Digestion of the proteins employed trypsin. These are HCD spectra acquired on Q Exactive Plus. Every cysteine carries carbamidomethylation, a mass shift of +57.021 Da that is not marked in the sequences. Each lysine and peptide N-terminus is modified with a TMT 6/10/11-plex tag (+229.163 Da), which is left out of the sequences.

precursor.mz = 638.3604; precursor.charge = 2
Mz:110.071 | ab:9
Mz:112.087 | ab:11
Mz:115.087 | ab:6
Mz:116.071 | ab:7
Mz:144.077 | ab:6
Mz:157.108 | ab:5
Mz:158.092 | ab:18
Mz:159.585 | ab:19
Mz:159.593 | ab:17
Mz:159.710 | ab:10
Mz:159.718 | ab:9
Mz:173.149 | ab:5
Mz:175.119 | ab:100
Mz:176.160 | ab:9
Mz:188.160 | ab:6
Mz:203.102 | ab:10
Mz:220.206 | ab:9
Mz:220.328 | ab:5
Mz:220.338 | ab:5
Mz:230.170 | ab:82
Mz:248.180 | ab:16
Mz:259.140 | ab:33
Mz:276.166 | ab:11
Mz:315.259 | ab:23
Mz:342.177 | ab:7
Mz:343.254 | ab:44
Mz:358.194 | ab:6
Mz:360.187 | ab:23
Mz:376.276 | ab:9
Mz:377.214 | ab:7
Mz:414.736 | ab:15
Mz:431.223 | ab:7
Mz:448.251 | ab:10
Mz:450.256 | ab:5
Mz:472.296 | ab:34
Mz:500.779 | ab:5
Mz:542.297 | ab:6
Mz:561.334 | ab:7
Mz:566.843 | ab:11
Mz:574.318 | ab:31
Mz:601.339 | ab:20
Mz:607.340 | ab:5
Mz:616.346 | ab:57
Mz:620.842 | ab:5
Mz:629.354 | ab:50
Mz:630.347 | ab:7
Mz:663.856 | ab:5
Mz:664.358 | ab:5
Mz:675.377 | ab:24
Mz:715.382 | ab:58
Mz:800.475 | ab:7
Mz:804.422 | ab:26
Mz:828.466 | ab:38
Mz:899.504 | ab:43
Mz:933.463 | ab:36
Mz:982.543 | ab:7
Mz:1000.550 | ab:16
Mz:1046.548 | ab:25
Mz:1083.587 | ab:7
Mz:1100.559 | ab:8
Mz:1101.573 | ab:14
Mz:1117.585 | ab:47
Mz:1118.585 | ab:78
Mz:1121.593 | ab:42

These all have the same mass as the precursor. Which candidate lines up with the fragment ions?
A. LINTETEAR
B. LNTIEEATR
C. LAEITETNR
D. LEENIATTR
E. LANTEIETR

(D)
In terms of matched b and y ions, the counts are 4 for A, 6 for B, 3 for C, 15 for D and 5 for E.

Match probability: 99%
Assignments: 112.087: Imm-R-NH3 | 157.108: y1-H2O | 158.092: y1-NH3 | 175.119: y1 | 203.102: internal-TT | 230.170: intact tag | 259.140: y2-NH3 | 276.166: y2 | 315.259: a1 | 343.254: b1 | 360.187: y3-NH3 | 377.214: y3 | 431.223: y4-NH3 | 448.251: y4 | 472.296: b2 | 561.334: y5 | 601.339: b3 | 629.354: parent-H2O 2+ | 675.377: y6 | 715.382: b4 | 800.475: a5 | 804.422: y7 | 828.466: b5 | 899.504: b6 | 933.463: y8 | 982.543: b7-H2O | 1000.550: b7 | 1083.587: b8-H2O